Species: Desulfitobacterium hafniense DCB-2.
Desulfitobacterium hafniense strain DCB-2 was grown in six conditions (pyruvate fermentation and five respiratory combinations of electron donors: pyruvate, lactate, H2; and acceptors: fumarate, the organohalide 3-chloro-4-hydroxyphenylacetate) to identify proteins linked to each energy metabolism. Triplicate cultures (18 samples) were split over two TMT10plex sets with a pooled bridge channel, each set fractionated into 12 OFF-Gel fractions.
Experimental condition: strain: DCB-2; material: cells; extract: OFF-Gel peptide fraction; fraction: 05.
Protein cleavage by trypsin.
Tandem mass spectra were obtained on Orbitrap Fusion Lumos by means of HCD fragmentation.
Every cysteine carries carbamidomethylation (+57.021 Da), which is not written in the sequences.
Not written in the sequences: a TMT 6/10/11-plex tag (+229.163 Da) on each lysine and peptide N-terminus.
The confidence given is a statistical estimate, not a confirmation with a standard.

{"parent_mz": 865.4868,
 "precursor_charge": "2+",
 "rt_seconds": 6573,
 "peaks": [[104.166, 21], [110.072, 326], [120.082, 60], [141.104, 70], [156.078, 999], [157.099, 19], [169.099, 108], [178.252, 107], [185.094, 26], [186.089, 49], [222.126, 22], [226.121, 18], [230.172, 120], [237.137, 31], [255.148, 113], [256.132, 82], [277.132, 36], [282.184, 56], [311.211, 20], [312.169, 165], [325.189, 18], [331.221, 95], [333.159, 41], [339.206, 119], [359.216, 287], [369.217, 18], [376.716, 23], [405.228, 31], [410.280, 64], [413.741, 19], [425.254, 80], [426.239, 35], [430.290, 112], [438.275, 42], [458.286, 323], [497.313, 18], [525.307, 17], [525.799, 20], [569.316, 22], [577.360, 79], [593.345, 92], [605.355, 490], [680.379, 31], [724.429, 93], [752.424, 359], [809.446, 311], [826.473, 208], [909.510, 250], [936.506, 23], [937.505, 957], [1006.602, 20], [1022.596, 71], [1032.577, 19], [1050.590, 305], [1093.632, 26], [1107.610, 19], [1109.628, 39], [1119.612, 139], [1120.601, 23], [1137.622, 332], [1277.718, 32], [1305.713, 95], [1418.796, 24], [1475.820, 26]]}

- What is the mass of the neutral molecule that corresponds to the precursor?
  1728.959 Da, calculated as (m/z − 1.00728) × 2.

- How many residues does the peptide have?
  A total of 14 residues.

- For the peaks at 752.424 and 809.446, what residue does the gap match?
  A difference of 57.022 is observed; it matches glycine (G), residue mass 57.021.

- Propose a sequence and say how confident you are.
  EVFFGQISPALGVH (very high, 99%)

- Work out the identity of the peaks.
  {"imm. H": 110.072, "imm. F": 120.082, "int. PA-CO": 141.104, "y1+": 156.078, "int. GV": 157.099, "int. PA": 169.099, "int. SP": 185.094, "int. GQ": 186.089, "intact tag": 230.172, "y2-H2O+": 237.137, "y2+": 255.148, "int. SPA": 256.132, "int. PAL": 282.184, "y3+": 312.169, "a1+": 331.221, "int. FGQ": 333.159, "int. PALG": 339.206, "b1+": 359.216, "int. ISPA": 369.217, "y4+": 425.254, "int. QISP": 426.239, "a2+": 430.290, "int. PALGV": 438.275, "b2+": 458.286, "a3+": 577.360, "y6+": 593.345, "b3+": 605.355, "y7+": 680.379, "a4+": 724.429, "b4+": 752.424, "b5+": 809.446, "a6+": 909.510, "b6+": 937.505, "a7+": 1022.596, "b7-H2O+": 1032.577, "b7+": 1050.590, "y11-H2O+": 1107.610, "a8+": 1109.628, "b8-H2O+": 1119.612, "b8-NH3+": 1120.601, "b8+": 1137.622, "a10+": 1277.718, "b10+": 1305.713, "b11+": 1418.796, "b12+": 1475.820}

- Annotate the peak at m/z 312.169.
  The peak at m/z 312.169 comes from y3+, that is, the last 3 residues (GVH), charge 1+.

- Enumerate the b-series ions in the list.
  b1, b2, b3, b4, b5, b6, b7, b8, b10, b11 and b12.

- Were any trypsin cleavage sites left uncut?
  Zero.